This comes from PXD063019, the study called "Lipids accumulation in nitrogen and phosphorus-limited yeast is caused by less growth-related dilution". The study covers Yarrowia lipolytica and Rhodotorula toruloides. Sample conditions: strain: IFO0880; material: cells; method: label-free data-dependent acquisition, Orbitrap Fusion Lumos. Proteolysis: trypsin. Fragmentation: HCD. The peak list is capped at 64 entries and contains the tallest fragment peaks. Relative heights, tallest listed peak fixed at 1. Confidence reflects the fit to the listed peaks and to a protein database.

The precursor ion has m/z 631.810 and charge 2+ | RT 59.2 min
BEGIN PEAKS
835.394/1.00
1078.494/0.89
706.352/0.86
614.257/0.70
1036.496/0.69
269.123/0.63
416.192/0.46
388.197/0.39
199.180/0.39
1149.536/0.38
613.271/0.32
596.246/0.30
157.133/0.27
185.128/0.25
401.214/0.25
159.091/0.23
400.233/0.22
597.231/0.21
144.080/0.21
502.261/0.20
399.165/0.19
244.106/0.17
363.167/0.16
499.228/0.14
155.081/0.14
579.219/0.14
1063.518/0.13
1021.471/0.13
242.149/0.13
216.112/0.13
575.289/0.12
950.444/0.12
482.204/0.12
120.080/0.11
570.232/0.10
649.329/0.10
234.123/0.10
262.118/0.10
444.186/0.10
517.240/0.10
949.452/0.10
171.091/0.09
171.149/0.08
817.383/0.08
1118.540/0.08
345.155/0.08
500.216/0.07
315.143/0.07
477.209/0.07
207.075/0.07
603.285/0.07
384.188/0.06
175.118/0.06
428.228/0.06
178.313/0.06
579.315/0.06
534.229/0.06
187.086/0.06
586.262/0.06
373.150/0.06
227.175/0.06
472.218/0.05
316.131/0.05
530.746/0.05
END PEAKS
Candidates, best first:
- IAGWEGFTPER, 0.99
Modified residues: none
Elemental formula: C58H83N15O17
Monoisotopic mass: 1261.6091 Da
Cleavages seen: 9 of 10
Neutral mass: 1261.605 Da
Labelled peaks: imm. F (120.080), a2 (157.133), imm. W (159.091), y1 (175.118), b2 (185.128), b3 (242.149), int(AGW) (315.143), int(GWE) (373.150), y3-NH3 (384.188), a4 (400.233), y3 (401.214), b4 (428.228), int(AGWE) (444.186), y4 (502.261), y9-H2O++ (530.746), y5 (649.329), y6 (706.352), y7-H2O (817.383), y7 (835.394), y8 (1021.471), y9 (1078.494), y10 (1149.536)